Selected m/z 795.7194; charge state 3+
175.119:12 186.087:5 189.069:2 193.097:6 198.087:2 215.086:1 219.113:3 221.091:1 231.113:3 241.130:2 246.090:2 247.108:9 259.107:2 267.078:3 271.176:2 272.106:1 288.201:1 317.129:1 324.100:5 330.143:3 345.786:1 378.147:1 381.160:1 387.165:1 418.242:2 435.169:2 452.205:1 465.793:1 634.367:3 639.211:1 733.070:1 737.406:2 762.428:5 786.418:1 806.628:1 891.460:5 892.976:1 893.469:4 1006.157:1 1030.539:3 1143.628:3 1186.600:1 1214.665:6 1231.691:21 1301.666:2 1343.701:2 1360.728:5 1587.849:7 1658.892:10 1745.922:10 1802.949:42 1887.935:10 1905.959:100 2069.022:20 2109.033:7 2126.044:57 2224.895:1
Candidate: AGMGYCGSANLEALREQAQFIR - secure
Formula: C101H161N31O32S2 | Monoisotopic mass: 2384.1365 Da | Precursor error: -0.1 ppm | Share of listed intensity explained: 90% | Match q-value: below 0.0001 | Residues the ladder does not order: A1-M3, A13-R15, A18-F20
Peak labels: y1 at 175.119, int. AN at 186.087, int. GM at 189.069, int. GY-CO at 193.097, int. GY at 221.091, int. GMG at 246.090, int. YC at 267.078, y2-NH3 at 271.176, y2 at 288.201, b4 at 317.129, int. GYC at 324.100, int. GSAN at 330.143, y3-NH3 at 418.242, y5 at 634.367, y12^2 at 737.406, y6 at 762.428, y7 at 891.460, y16-H2O^2 at 892.976, y16-NH3^2 at 893.469, y8-NH3 at 1030.539, y9-NH3 at 1143.628, y10-NH3 at 1214.665, y10 at 1231.691, y11-NH3 at 1343.701, y11 at 1360.728, y13 at 1587.849, y14 at 1658.892, y15 at 1745.922, y16 at 1802.949, y17-H2O at 1887.935, y17 at 1905.959, y18 at 2069.022, y19-NH3 at 2109.033, y19 at 2126.044

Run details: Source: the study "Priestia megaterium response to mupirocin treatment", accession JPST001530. Sample organism: Priestia megaterium NBRC 15308 = ATCC 14581. Enzymatic digestion was performed using trypsin. For these measurements the instrument was Q Exactive.